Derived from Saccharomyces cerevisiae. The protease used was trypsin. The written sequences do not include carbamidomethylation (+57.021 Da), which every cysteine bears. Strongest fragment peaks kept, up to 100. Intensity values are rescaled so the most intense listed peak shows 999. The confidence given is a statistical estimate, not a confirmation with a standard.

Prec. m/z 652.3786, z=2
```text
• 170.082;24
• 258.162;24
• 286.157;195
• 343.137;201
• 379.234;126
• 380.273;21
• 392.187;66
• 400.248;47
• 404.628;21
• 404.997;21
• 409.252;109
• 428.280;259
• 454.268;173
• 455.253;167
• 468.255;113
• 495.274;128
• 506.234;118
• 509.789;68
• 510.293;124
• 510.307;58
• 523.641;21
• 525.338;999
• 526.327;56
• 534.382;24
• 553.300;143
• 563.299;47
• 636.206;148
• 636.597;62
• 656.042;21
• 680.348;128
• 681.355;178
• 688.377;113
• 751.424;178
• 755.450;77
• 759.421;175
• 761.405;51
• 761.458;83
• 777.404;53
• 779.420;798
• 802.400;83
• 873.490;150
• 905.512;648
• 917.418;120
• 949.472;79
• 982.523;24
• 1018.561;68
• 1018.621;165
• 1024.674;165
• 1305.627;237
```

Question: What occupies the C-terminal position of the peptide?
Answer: K (lysine).

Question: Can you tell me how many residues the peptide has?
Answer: Its length is 12 residues.

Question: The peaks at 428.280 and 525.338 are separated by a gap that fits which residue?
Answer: For a gap of 97.058, the match is proline (P), with residue mass 97.053.

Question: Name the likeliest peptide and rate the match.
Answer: VWLSGHVPPIAK
Assignment confidence: 99%

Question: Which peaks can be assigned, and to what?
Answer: y4 428.280, y5 +P 525.338, y7 +HV 761.458, y9 +SG 905.512, y10 +L 1018.621, b2 +VW 286.157, b6 680.348, b7 +V 779.420, b4-18 468.255, b7-18 761.405, a2 258.162, a7 751.424, internal PPIA 379.234